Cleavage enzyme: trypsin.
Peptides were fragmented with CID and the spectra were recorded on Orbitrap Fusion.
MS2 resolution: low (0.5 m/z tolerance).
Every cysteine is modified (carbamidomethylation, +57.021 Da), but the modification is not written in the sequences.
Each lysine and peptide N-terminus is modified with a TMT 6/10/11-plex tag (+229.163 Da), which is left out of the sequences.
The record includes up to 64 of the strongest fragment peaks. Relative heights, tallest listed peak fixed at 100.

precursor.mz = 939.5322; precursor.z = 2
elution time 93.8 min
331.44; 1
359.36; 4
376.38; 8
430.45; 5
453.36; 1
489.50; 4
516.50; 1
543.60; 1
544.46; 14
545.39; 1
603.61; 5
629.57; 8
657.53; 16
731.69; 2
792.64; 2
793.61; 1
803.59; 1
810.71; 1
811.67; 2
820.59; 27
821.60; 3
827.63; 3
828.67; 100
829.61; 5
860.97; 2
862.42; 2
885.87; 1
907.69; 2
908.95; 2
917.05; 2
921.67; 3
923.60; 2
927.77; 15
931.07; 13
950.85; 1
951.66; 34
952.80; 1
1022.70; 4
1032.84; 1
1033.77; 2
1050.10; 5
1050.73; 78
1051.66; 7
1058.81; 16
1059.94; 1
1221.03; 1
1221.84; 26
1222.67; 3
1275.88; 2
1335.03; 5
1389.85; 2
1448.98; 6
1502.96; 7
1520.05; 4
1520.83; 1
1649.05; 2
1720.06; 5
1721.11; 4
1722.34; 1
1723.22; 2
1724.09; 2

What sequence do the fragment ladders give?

With m/z 939.5322 and charge 2+, the precursor has a neutral mass of 1877.050 Da.

y series | from C-terminus | start H2O + H+ (19.018):
y1 376.38: +357.36 = K(+229.16)
y2 489.50: +113.12 = L/I
y3 603.61: +114.11 = N
y4 731.69: +128.08 = Q
y5 828.67: +96.98 = P
y6 927.77: +99.10 = V
y7 1058.81: +131.04 = M
y8 1221.84: +163.03 = Y
y9 1335.03: +113.19 = L/I
y10 1448.98: +113.95 = N
y11 1520.05: +71.07 = A
Going from the last y ion to the whole peptide (MH+): 358.01 = E with the terminal +229.16

b ions in order from the N-terminus, measured from a proton (1.007):
b1 359.36: +358.35 = E with the terminal +229.16
b2 430.45: +71.09 = A
b3 544.46: +114.01 = N
b4 657.53: +113.07 = L/I
b5 820.59: +163.06 = Y
b6 951.66: +131.07 = M
b7 1050.73: +99.07 = V
b9 1275.88: +225.15 = a gap (could be P + Q, in either order)
b10 1389.85: +113.97 = N
Between the last b ion and the whole peptide (MH+ - H2O): 470.20 = a gap (could be K(+229.16) + L/I, in either order)

The matched peptide is EANIYMVPQNIK, calculated mass 1877.049 Da. The mass differences alone cannot distinguish L from I.

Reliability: high
Annotated peaks: b1 (359.36) | y1 (376.38) | b2 (430.45) | y2 (489.50) | a3 (516.50) | b3 (544.46) | b3 isotope (545.39) | y3 (603.61) | a4 (629.57) | b4 (657.53) | y4 (731.69) | a5 (792.64) | b5-17 (803.59) | y5-18 (810.71) | y5-17 (811.67) | b5 (820.59) | b5 isotope (821.60) | y5 (828.67) | y5 isotope (829.61) | y6 (927.77) | b6 (951.66) | b6 isotope (952.80) | a7 (1022.70) | b7-17 (1033.77) | b7 (1050.73) | b7 isotope (1051.66) | y7 (1058.81) | y7 isotope (1059.94) | y8 (1221.84) | y8 isotope (1222.67) | b9 (1275.88) | y9 (1335.03) | b10 (1389.85) | y10 (1448.98) | y11 (1520.05)